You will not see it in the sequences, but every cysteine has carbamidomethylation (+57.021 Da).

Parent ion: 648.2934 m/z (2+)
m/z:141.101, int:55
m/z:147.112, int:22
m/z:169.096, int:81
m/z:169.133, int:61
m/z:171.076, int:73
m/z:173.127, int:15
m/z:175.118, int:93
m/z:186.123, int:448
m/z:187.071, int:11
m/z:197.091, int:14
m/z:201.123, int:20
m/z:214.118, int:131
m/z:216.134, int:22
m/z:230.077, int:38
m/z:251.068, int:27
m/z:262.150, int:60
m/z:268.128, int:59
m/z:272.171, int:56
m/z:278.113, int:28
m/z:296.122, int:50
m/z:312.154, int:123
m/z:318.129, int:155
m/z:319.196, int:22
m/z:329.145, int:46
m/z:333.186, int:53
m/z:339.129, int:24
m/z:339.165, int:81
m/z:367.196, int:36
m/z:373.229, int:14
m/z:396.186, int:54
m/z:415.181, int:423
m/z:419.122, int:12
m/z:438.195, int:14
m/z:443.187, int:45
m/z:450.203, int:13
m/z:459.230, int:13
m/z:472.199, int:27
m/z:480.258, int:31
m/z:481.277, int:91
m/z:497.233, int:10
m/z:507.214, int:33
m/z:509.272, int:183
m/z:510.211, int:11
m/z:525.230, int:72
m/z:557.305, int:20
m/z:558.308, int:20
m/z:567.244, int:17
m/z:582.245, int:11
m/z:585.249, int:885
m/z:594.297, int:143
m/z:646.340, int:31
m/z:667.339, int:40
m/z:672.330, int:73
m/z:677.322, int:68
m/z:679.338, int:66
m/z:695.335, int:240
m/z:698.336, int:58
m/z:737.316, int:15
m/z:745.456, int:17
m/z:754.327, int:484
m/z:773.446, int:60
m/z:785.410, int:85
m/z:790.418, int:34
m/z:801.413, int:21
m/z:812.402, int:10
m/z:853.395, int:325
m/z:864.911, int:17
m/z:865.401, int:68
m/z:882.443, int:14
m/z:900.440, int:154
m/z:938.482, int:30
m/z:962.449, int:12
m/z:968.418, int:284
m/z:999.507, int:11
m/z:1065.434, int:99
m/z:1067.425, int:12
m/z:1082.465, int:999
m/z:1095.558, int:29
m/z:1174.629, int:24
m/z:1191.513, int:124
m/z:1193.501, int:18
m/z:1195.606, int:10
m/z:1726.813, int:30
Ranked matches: {"NVNDVCNFASR": "99%"}
Mods: only the fixed ones; Molecular formula: C52H82N18O19S; Theoretical neutral mass: 1294.5724 Da; Share of listed intensity explained: 44%; Cleavages seen: 9 of 10; Observed mass: 1294.572 Da; Peptide ends: one end was not made by the enzyme; Residues the ladder does not order: N1-V2
Peak annotations: 175.118 = y1, 186.123 = a2, 197.091 = b2-NH3, 214.118 = b2, 230.077 = int ND, 262.150 = y2, 329.145 = int VND, 333.186 = y3, 443.187 = b4, 480.258 = y4, 525.230 = b5-NH3, 594.297 = y5, 754.327 = y6, 853.395 = y7, 968.418 = y8, 1065.434 = y9-NH3, 1082.465 = y9

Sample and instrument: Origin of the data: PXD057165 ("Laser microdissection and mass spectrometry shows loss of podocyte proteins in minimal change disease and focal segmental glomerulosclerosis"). This sample is of Homo sapiens origin. Experimental condition: material: kidney glomeruli (laser-microdissected, FFPE biopsy); clinical group: membranous nephropathy. The proteins underwent trypsin digestion. Data were collected on Q Exactive.